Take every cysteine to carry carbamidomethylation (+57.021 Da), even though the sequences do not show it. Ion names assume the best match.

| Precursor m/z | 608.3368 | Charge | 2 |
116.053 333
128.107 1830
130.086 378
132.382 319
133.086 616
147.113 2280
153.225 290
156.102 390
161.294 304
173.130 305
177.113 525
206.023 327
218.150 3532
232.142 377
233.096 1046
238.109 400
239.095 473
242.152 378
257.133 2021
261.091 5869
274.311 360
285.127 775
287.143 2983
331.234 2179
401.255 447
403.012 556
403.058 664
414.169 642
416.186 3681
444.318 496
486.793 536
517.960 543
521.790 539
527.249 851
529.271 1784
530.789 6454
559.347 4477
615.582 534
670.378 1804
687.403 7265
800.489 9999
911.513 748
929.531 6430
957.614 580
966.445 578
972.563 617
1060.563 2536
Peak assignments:
ion	m/z
y1	147.11
y2	218.15
y3	331.23
y4	444.32
y5	559.35
y6	687.40
y7	800.49
y8	929.53
y9	1060.56
y9^2+	530.79
b1	156.10
b2	287.14
b3	416.19
b4	529.27
y1-NH3	130.09
y6-NH3	670.38
y8-H2O	911.51
a1	128.11
int ME-CO	233.10
int LQ	242.15
int ME	261.09
Call: [Acetyl]-IMELQDILAK (99%)
Molecular formula: C54H94N12O17S; Calculated monoisotopic mass: 1214.6581 Da; Bonds covered: 9 of 9; Measured neutral mass: 1214.659 Da; Order not fixed by the main ion series: none

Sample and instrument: The sample is from Homo sapiens. The digestion used trypsin. Fragmentation | HCD.